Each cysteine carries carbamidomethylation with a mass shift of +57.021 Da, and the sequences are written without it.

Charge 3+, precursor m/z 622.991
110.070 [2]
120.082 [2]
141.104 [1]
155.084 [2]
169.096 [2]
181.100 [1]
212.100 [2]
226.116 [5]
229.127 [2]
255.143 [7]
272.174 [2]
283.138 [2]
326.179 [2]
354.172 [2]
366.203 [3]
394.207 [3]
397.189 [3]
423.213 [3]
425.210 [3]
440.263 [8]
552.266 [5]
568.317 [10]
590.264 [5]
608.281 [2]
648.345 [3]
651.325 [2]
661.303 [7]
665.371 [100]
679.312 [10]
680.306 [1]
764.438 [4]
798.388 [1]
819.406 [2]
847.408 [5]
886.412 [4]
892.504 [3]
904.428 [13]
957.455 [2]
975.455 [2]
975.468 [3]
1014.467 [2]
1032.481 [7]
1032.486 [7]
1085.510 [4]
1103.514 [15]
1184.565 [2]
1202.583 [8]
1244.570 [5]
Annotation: 272.174: y2, 440.263: y4, 568.317: y6, 665.371: y7, 764.438: y8, 892.504: y10, 283.138: b4, 397.189: b6, 608.281: b9, 679.312: b10, 847.408: b12, 904.428: b13, 975.468: b14, 1032.486: b15, 1103.514: b16, 1202.583: b17, 255.143: y2-17, 326.179: y3-17, 648.345: y7-17, 590.264: b9-18, 661.303: b10-18, 886.412: b13-18, 957.455: b14-18, 1014.467: b15-18, 1085.510: b16-18, 1184.565: b17-18, 651.325: a10, 819.406: a12, 169.096: int. AP, 394.207: int. PGAPA
Match: AGGPGGPGGAPAGAGAVPGAPAPR
Probability: 0.99
Close rivals: none
Elemental formula: C80H127N27O25 | Share of listed intensity explained: 83% | Cleavages seen: 13 of 23 | Neutral mass: 1865.951 Da | Stretches of unproven order: A1-P4, P7-G9, P11-A12, G19-A20, P21-A22, P23-R24

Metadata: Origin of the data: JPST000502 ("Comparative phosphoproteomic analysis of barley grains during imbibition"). Sample details: organism: Hordeum vulgare; strain: Golden Promise; material: embryo; extract: phosphopeptide enrichment (HAMMOC, titania). Proteolysis: trypsin. Instrument: TripleTOF 5600.